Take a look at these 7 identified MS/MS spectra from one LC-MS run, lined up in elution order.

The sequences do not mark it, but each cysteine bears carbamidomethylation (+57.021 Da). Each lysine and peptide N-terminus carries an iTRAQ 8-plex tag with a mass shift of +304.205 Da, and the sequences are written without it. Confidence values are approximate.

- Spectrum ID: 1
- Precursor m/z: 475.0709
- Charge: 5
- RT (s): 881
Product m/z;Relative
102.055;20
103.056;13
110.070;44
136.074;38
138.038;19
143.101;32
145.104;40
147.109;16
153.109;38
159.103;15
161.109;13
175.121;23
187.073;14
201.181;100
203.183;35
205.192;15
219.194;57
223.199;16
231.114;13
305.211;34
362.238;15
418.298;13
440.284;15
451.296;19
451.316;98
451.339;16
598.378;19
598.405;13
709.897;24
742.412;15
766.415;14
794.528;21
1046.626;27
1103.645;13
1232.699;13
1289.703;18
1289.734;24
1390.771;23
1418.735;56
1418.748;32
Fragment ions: 451.316 (y1), 598.378 (y2), 794.528 (b2), 1046.626 (b4), 1103.645 (b5), 1232.699 (b6), 1289.703 (b7), 1418.748 (b8), 766.415 (b9 2+), 102.055 (E immonium), 110.070 (H immonium), 305.211 (whole tag)
Top candidate: KGHDGEGELLEFK 0.99
Theoretical neutral mass: 2370.3311 Da
Mass error: -5.5 ppm
Order not shown by the fragments: K1-G2, H3-D4, L10-E11

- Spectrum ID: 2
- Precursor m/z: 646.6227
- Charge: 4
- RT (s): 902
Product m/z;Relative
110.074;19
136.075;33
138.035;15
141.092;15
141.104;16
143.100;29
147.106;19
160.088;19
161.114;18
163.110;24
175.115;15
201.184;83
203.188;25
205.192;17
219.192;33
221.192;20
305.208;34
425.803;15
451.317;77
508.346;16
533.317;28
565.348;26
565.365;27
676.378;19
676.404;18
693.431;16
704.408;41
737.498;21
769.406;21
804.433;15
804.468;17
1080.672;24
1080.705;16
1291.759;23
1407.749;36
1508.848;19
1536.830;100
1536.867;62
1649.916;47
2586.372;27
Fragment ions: 451.317 (y1), 565.365 (y2), 693.431 (y3), 737.498 (b1), 425.803 (b2 2+), 1080.672 (b4), 704.408 (b7 2+), 1536.830 (b8), 1649.916 (b9), 676.404 (y3-NH3), 804.468 (y4-NH3), 1508.848 (a8)
Top candidate: KITEPDDELLQQNK 0.99
Theoretical neutral mass: 2582.4684 Da
Mass error: -2.6 ppm
Order not shown by the fragments: T3-E4, P5-D7, L10-Q11

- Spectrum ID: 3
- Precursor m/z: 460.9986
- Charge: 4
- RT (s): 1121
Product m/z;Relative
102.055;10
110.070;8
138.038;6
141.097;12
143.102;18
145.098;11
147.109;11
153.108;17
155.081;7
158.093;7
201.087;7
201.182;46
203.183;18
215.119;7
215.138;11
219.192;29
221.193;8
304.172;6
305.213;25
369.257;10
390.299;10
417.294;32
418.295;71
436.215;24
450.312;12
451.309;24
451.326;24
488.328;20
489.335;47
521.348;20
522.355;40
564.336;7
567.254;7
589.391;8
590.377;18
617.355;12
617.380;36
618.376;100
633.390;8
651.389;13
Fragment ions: 436.215 (y4), 567.254 (y5), 369.257 (b1 2+), 564.336 (b4 2+), 158.093 (y1-NH3), 102.055 (E immonium), 305.213 (whole tag)
Top candidate: KFENFMSSSR 0.90
Theoretical neutral mass: 1839.9763 Da
Mass error: -6.0 ppm
Order not shown by the fragments: F2-N4, S7-R10

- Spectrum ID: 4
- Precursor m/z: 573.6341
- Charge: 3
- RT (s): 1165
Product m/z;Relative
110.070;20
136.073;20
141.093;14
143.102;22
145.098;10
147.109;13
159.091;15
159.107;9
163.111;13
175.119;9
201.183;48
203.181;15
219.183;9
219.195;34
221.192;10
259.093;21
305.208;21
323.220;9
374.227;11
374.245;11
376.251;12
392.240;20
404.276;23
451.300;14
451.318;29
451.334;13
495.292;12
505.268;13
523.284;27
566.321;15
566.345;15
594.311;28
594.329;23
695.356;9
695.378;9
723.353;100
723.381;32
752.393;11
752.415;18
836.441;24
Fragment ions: 451.318 (y1), 566.345 (y2), 695.378 (y3), 752.415 (y4), 392.240 (b1), 523.284 (b2), 594.329 (b3), 723.353 (b4), 836.441 (b5), 505.268 (b2-H2O), 495.292 (a2), 566.321 (a3)
Top candidate: SMAEIMGEDK 0.99
Theoretical neutral mass: 1717.8840 Da
Mass error: -2.1 ppm
Order not shown by the fragments: none

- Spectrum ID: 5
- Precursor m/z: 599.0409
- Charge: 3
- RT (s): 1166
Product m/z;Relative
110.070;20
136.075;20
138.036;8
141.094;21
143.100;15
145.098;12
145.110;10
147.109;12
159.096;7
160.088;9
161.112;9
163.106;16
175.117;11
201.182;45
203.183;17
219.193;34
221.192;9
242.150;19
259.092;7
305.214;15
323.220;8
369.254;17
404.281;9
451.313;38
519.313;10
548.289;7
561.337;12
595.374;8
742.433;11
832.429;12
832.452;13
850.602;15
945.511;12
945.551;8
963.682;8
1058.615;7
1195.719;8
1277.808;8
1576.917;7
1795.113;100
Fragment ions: 175.117 (y1), 832.429 (y7), 945.511 (y8), 1058.615 (y9), 369.254 (b1 2+), 850.602 (b2), 963.682 (b3), 1277.808 (b6), 1795.113 (parent), 305.214 (whole tag)
Top candidate: KLIEANPVFR 0.90
Theoretical neutral mass: 1794.0977 Da
Mass error: +1.8 ppm
Order not shown by the fragments: E4-N6, P7-F9

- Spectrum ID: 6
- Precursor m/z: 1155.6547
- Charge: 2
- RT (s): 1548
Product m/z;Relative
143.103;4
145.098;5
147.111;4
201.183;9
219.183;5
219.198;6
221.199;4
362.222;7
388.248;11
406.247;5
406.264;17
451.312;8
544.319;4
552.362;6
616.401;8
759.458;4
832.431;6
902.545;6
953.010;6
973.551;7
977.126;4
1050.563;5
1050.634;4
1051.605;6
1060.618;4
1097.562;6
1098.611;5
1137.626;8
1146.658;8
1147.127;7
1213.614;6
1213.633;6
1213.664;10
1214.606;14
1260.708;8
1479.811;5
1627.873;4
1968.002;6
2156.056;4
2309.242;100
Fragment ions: 451.312 (y1), 552.362 (y2), 1137.626 (y8), 1479.811 (y12), 953.010 (y17 2+), 406.264 (b1), 616.401 (b3), 973.551 (b8), 1260.708 (b11), 1146.658 (parent-H2O 2+), 1147.127 (parent-NH3 2+)
Top candidate: TPIGSAAASLSPCLGATK 0.90
Theoretical neutral mass: 2309.2874 Da
Mass error: +3.2 ppm
Order not shown by the fragments: P2-I3, G4-A6, S9-L10, P12-A16

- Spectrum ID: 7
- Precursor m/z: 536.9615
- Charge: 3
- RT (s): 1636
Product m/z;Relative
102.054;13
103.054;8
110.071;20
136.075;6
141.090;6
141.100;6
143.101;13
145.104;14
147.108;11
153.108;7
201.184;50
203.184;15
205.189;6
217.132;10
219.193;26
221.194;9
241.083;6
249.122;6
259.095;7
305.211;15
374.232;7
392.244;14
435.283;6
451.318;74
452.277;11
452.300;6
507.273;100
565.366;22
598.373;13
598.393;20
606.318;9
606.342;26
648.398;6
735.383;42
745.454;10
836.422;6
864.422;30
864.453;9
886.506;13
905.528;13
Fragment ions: 451.318 (y1), 598.393 (y2), 745.454 (y3), 392.244 (b1), 507.273 (b2), 606.342 (b3), 735.383 (b4), 864.422 (b5), 241.083 (EE-H2O internal), 259.095 (EE internal), 102.054 (E immonium), 305.211 (whole tag)
Top candidate: SDVEEFFK 0.99
Theoretical neutral mass: 1607.8656 Da
Mass error: -1.8 ppm
Order not shown by the fragments: none

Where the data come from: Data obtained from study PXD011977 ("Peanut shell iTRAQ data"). The sample was sourced from Arachis hypogaea. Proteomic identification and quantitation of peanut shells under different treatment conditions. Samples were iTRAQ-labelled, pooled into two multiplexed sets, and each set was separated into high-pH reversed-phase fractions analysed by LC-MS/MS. The sample: run type: fraction series; material: shell; extract: high-pH reversed-phase peptide fraction; itraq channels: mixed treatment conditions. Peptides were produced with trypsin as the protease. MS/MS acquired on TripleTOF 5600.